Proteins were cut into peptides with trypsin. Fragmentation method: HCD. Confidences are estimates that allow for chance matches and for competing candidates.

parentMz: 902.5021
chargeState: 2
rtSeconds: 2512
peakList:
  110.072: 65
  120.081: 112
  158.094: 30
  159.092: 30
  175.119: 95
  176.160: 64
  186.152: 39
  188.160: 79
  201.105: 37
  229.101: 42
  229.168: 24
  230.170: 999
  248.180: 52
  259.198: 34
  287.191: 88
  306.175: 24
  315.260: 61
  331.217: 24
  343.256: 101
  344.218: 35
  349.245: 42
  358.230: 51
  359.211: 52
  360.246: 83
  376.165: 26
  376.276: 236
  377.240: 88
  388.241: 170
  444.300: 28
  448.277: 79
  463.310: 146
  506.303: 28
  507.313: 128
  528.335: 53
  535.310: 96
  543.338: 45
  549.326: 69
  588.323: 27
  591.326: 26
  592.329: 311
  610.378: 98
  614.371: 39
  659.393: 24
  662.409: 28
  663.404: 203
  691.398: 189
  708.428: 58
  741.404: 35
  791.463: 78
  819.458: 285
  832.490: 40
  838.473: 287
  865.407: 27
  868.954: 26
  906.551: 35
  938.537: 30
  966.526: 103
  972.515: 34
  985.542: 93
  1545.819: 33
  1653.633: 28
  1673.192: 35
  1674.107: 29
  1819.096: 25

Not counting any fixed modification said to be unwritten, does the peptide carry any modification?
Yes, list a TMT 6/10/11-plex tag on the N-terminus and a TMT 6/10/11-plex tag on K12.

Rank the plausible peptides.
(tmt)-GTFGVQFPMFSK(tmt)
ID confidence: confident

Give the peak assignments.
- intact tag, 230.17
- b4, 592.33
- y5, 838.47
- b6, 819.46
- y1, 376.28
- a5, 663.40
- b5, 691.40
- b2, 388.24
- y2, 463.31
- a3, 507.31
- immonium F, 120.08
- b7, 966.53
- y3, 610.38
- b3, 535.31
- y6, 985.54
- b1, 287.19
- a2, 360.25
- a6, 791.46
- int. PM, 229.10
- int. PM-CO, 201.11
- a1, 259.20
- a7, 938.54

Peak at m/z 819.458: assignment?
The m/z 819.458 peak is b6, meaning the first 6 residues (GTFGVQ), charge 1+.

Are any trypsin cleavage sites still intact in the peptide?
No.